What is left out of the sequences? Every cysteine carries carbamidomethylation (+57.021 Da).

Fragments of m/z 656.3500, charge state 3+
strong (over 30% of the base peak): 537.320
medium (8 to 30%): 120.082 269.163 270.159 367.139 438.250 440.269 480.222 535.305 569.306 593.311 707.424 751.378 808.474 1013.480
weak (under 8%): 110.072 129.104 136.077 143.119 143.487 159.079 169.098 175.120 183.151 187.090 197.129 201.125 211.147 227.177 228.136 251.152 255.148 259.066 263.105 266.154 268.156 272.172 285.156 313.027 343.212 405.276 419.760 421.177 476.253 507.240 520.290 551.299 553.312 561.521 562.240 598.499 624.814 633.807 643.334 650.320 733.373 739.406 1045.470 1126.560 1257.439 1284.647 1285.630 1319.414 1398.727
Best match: DN[Deamidated]NLLGRFDLTGIPPAPR
Estimated probability: 45%
Could also be: DNN[Deamidated]LLGRFDLTGIPPAPR 40%; anything else 15%
Localization is not certain.
Protein match: Heat shock 70 kDa protein 1-like (HSPA1L, P34931)
Protein positions: 454-471
Neutral mass: 1966.028 Da
Marked peaks under the best match: [(175.12, "y1 +R"), (272.17, "y2 +P"), (343.21, "y3 +A"), (440.27, "y4 +P"), (537.32, "y5 +P"), (269.16, "y5 2+"), (707.42, "y7 +GI"), (808.47, "y8 +T"), (255.15, "y2-NH3"), (520.29, "y5-NH3"), (650.32, "b12-H2O 2+"), (159.08, "internal TG"), (169.10, "internal PA"), (183.15, "internal IP-CO"), (211.15, "internal IP"), (227.18, "internal LL"), (228.14, "internal NL"), (263.11, "internal FD"), (266.15, "internal PPA"), (120.08, "immonium F")]

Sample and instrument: Source organism: Homo sapiens. The digestion used trypsin. Peptides were fragmented with HCD.